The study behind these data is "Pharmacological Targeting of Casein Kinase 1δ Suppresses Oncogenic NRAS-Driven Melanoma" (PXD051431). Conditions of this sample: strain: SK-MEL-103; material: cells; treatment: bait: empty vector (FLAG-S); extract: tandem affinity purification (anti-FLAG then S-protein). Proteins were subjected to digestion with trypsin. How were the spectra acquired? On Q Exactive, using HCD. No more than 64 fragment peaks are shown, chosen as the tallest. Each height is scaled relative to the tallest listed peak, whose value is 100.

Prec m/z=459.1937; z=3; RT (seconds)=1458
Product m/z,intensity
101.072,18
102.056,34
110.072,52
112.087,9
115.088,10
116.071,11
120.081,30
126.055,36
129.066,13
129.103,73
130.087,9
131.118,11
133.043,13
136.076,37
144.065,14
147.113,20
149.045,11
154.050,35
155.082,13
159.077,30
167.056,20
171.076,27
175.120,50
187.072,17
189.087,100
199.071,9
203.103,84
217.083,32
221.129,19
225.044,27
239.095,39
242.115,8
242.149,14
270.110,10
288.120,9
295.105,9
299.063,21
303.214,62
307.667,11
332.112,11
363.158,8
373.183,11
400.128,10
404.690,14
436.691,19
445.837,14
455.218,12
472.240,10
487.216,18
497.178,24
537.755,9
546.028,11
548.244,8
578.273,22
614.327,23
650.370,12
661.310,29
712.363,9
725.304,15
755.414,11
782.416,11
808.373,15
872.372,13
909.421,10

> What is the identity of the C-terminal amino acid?
R (arginine).

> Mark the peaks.
imm E = 102.056; imm R-NH3 = 112.087; imm F = 120.081; imm C(cam) = 133.043; y1 = 175.120; a2 = 189.087; b2-H2O = 199.071; b2 = 217.083; internal DAT-H2O = 270.110; internal DAT = 288.120; y2 = 303.214; b3 = 332.112; y5++ = 363.158; y6-CH4SO++ = 404.690; y6++ = 436.691; y7-CH4SO++ = 455.218; y7++ = 487.216; y4 = 578.273; y5-CH4SO = 661.310; y5 = 725.304; y6-CH4SO = 808.373; y6 = 872.372; y7-CH4SO = 909.421

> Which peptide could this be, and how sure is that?
1) SEDATFM[+15.9949]C[+57.0215]DKR (very high)

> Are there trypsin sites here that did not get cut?
Cleavage did not occur after K10; the total is 1.